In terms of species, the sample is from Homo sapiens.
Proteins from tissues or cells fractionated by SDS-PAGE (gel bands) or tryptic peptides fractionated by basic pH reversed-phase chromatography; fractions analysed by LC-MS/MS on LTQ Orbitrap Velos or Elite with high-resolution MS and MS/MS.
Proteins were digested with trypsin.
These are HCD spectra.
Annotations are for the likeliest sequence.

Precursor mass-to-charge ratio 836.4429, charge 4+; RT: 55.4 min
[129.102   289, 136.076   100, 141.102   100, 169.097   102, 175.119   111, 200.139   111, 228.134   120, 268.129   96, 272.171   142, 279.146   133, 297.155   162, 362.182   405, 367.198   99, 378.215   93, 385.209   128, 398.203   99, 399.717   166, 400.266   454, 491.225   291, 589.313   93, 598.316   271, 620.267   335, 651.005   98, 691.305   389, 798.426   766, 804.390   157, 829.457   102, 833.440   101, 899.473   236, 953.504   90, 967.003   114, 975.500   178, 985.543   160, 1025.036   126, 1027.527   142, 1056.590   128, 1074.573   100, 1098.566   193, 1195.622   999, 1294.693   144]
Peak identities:
* 175.119 = y1 +R
* 272.171 = y2 +P
* 400.266 = y3 +K
* 798.426 = y6 +PWD
* 399.717 = y6 2+
* 899.473 = y7 +T
* 1027.527 = y8 +Q
* 1098.566 = y9 +A
* 1195.622 = y10 +P
* 598.316 = y10 2+
* 1294.693 = y11 +V
* 362.182 = b3 +[-17.0265]-QIH
* 491.225 = b4 +E
* 620.267 = b5 +E
* 691.305 = b6 +A
* 804.390 = b7 +L
* 975.500 = b17 2+
* 1025.036 = b18 2+ +V
* 1074.573 = b19 2+ +V
* 589.313 = y10-H2O 2+
* 141.102 = int. PA-CO
* 169.097 = int. PA
* 297.155 = int. PAQ
* 385.209 = int. PSTV
* 398.203 = int. PAQT
Putative peptide: [-17.0265]-QIHEEALSKFQKIEPSTVVPAQTPWDKPR
Reliability: 99%
Mods: cyclisation to pyroglutamate on the N-terminus; Chemical formula: C152H236N40O45; Monoisotopic mass: 3341.7408 Da; Error: +0.5 ppm; Neutral mass: 3341.742 Da